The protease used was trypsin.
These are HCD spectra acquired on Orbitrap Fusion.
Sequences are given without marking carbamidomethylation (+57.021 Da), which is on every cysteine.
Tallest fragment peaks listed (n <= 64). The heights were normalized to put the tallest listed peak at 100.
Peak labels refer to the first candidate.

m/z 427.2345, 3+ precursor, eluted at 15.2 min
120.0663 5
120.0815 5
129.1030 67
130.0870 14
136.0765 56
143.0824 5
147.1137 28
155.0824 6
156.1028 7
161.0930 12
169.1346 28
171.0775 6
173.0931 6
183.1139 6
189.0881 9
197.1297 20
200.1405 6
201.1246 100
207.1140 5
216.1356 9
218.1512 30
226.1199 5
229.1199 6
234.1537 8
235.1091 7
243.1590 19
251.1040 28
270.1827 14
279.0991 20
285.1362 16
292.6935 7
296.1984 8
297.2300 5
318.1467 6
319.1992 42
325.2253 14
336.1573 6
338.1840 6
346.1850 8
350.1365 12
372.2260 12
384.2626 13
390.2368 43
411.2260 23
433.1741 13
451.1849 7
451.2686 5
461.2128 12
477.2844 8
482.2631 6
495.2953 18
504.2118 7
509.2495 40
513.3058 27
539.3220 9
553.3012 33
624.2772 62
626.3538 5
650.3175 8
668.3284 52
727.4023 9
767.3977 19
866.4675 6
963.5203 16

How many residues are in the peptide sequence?
A total of 12 residues.

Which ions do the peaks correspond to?
y1 147.1137
y2 218.1512
y3 319.1992
y4 390.2368
y5 553.3012
y6 668.3284
y7 767.3977
y8 866.4675
y9 963.5203
y9^2 482.2631
b2 189.0881
b5 513.3058
b7 727.4023
y1-18 129.1030
y1-17 130.0870
y2-18 200.1405
y2-17 201.1246
y4-18 372.2260
y6-18 650.3175
b2-18 171.0775
b5-18 495.2953
a2 161.0930
AT-18 internal 155.0824
PV-28 internal 169.1346
AT internal 173.0931
PV internal 197.1297
YA-28 internal 207.1140
SK internal 216.1356
YA internal 235.1091
DY-28 internal 251.1040
DY internal 279.0991
PVV internal 296.1984
YAT-18 internal 318.1467
KPV internal 325.2253
YAT internal 336.1573
DYA internal 350.1365
PVVD internal 411.2260
DYAT internal 451.1849
Y immonium 136.0765

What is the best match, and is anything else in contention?
TSKPVVDYATAK (99%)

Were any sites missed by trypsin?
No, none.

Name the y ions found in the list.
y1, y2, y3, y4, y5, y6, y7, y8 and y9.

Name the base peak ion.
m/z 201.1246: y2-17, the last 2 residues (AK), charge 1+ after loss of ammonia.

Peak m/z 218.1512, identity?
Identity of m/z 218.1512: y2 - the last 2 residues (AK), charge 1+.